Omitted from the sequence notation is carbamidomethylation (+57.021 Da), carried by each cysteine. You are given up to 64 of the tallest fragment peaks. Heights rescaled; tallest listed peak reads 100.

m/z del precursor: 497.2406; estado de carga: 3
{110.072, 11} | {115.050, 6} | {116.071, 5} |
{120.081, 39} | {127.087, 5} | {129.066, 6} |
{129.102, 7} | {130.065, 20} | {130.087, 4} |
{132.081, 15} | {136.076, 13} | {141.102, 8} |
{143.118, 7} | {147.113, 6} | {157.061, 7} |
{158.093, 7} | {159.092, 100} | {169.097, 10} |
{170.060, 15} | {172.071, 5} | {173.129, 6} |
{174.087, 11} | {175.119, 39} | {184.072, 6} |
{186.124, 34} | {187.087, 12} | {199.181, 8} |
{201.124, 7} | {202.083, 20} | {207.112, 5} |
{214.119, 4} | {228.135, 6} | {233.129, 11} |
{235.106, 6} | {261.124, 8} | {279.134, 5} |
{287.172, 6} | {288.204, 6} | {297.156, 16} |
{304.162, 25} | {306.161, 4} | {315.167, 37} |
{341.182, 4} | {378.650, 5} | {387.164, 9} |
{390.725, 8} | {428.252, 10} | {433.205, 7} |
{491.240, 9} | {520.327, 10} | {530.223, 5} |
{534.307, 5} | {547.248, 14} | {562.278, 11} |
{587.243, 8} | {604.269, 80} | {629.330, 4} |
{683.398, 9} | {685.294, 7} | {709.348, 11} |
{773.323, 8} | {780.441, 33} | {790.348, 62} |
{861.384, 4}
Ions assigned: y1 +R at 175.119, y2 +E at 304.162, y3 +E at 433.205, y4 +N at 547.248, y5 +G at 604.269, y6 +W at 790.348, y7 +A at 861.384, b2 +NS at 202.083, b3 +L at 315.167, b4 +I at 428.252, b6 +NS at 629.330, y1-NH3 at 158.093, y4-NH3 at 530.223, y5-NH3 at 587.243, y6-NH3 at 773.323, y6-NH3²⁺ at 387.164, b2-H2O at 184.072, b3-H2O at 297.156, a2 at 174.087, a3 at 287.172, prec-H2O³⁺ at 491.240, GN internal at 172.071, SL-CO internal at 173.129, SL internal at 201.124, IN internal at 228.135, imm W at 159.092
Possible identities:
* NSLINSAWGNEER, almost certain, 99%
Mods: none
Monoisotopic mass: 1488.6957 Da
Precursor mass error: +2.8 ppm
Matched intensity: 57%
Backbone bonds with an ion: 10 of 12
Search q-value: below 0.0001
Precursor neutral mass: 1488.700 Da
Stretches of unproven order: N1-S2, N5-S6

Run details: Peptides were produced with trypsin as the protease. The technique used to fragment the peptides was HCD.